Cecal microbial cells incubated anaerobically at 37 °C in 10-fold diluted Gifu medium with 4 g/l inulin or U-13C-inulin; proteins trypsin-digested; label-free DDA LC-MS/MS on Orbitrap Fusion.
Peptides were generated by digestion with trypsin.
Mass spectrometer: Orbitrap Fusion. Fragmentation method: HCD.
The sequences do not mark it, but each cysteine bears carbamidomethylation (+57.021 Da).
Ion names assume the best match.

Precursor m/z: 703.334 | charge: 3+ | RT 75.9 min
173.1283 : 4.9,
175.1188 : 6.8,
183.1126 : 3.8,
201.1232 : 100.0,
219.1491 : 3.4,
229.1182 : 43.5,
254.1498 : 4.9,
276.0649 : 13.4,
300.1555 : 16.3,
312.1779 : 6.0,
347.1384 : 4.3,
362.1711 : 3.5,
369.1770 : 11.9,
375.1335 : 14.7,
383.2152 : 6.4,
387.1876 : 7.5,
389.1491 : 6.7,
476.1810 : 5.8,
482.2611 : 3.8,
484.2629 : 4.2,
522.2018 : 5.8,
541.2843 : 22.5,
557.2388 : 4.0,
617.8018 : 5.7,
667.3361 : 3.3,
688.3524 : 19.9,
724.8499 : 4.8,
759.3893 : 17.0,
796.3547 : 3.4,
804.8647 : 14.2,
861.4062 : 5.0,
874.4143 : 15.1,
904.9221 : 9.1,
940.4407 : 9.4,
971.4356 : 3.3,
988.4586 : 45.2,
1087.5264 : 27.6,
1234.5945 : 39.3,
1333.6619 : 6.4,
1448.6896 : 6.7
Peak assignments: {"175.12": "y1", "312.18": "y2", "383.22": "y3", "484.26": "y4", "541.28": "y5", "688.35": "y6", "759.39": "y7", "988.46": "y9", "1087.53": "y10", "617.80": "y11(2+)", "1333.66": "y12", "667.34": "y12(2+)", "1448.69": "y13", "724.85": "y13(2+)", "804.86": "y14(2+)", "861.41": "y15(2+)", "904.92": "y16(2+)", "940.44": "y17(2+)", "229.12": "b2", "300.16": "b3", "387.19": "b4", "971.44": "y9-17", "796.35": "y14-17(2+)", "369.18": "b4-18", "482.26": "b5-18", "201.12": "a2", "276.06": "CD internal", "362.17": "DVF internal", "375.13": "CDV internal", "389.15": "LCD internal", "476.18": "SLCD internal", "522.20": "CDVF internal"}
Interpretation: DLASLCDVFVNDAFGTAHR 99%
PTMs: only the fixed ones
Calculated monoisotopic mass: 2106.9793 Da
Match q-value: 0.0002
Neutral mass: 2106.980 Da
Order not fixed by the main ion series: D1-L2, N11-D12